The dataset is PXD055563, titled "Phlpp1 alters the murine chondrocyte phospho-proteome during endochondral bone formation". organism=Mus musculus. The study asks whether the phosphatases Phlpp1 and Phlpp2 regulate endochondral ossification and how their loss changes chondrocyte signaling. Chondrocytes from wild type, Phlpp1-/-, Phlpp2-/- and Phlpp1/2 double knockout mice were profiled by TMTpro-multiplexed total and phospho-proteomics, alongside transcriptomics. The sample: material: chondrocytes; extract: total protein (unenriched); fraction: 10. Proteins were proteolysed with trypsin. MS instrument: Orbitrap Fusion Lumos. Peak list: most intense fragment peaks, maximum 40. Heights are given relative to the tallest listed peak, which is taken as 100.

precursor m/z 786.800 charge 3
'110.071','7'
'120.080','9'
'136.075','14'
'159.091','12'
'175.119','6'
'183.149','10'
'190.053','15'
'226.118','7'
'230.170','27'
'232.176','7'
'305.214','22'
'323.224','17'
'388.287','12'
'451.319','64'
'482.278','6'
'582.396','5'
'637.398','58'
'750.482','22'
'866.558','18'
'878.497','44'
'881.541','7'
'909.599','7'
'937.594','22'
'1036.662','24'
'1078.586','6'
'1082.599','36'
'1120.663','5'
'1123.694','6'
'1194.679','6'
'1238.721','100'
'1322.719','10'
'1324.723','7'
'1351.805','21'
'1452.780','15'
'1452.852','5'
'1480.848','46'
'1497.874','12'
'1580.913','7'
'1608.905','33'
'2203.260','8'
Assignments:
| m/z | ion |
|---|---|
| 159.091 | imm(W) |
| 305.214 | whole tag |
| 451.319 | y1 |
| 637.398 | y2 |
| 750.482 | y3 |
| 866.558 | b2 |
| 909.599 | a3 |
| 937.594 | b3 |
| 1036.662 | b4 |
| 1120.663 | y6 |
| 1123.694 | b5 |
| 1238.721 | b6 |
| 1322.719 | y8 |
| 1351.805 | b7 |
| 1452.852 | a8 |
| 1480.848 | b8 |
| 1580.913 | a9 |
| 1608.905 | b9 |
Peptide call: (+304.21)-K(+304.21)EAVSDLEQLWK(+304.21) [high, 99%]
Elemental formula: C89[13C]21H179N19[15N]6O30 | Share of listed intensity explained: 63% | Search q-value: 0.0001 | Protein: Signal recognition particle subunit SRP72 (Srp72, F8VQC1) | Location: 464-475 | Observed mass: 2357.378 Da